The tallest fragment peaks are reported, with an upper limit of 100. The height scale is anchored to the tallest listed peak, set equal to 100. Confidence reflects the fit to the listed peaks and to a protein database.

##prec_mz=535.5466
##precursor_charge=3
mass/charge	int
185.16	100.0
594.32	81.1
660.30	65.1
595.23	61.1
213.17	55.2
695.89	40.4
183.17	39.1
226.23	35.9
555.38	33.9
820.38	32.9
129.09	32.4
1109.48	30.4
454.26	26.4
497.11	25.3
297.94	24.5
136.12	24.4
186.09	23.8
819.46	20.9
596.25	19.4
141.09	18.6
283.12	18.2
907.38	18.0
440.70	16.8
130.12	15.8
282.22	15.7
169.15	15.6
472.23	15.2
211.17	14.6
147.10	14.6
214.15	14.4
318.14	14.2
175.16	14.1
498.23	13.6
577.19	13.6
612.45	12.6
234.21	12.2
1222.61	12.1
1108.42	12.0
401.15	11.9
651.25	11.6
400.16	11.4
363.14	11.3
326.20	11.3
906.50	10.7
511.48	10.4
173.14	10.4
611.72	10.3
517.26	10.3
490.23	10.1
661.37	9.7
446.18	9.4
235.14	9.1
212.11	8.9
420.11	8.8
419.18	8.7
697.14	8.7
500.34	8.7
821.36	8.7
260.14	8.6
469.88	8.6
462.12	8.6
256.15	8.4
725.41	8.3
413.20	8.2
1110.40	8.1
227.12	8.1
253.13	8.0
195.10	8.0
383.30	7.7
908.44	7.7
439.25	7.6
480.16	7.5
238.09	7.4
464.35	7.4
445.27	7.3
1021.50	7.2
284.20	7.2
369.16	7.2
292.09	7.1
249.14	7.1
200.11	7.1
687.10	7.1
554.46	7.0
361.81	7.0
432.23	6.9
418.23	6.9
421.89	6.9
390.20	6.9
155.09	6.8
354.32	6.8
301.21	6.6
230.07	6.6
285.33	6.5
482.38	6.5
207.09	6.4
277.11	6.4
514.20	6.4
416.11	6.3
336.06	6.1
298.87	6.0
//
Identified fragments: 169.15 -> b2-NH3+, 175.16 -> y1+, 326.20 -> b4-H2O+ or b9-H2O++, 383.30 -> b5-H2O+, 390.20 -> b11-H2O++, 401.15 -> b5+, 462.12 -> b13-H3PO4++, 497.11 -> y10++, 511.48 -> b13++, 555.38 -> b7+, 612.45 -> b8+, 1021.50 -> b13+
Peptide: KGGTGGPGGGAS[Phospho]GAGS[Phospho]NR (0.80); else KGGT[Phospho]GGPGGGAS[Phospho]GAGSNR (0.10); else KGGT[Phospho]GGPGGGASGAGS[Phospho]NR (0.05)
The fragments leave the site open.
Precursor neutral mass: 1603.618 Da

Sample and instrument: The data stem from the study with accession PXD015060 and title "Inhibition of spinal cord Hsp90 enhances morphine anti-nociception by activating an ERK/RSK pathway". Source organism: Mus musculus. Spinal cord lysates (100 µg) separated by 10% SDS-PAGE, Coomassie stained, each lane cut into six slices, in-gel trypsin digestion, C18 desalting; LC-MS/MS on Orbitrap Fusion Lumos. Recorded for this sample: material: spinal cord lysate; extract: SDS-PAGE gel slice, in-gel trypsin digest. MS used: Orbitrap Fusion Lumos. Expect fragment mass errors of up to 0.5 m/z.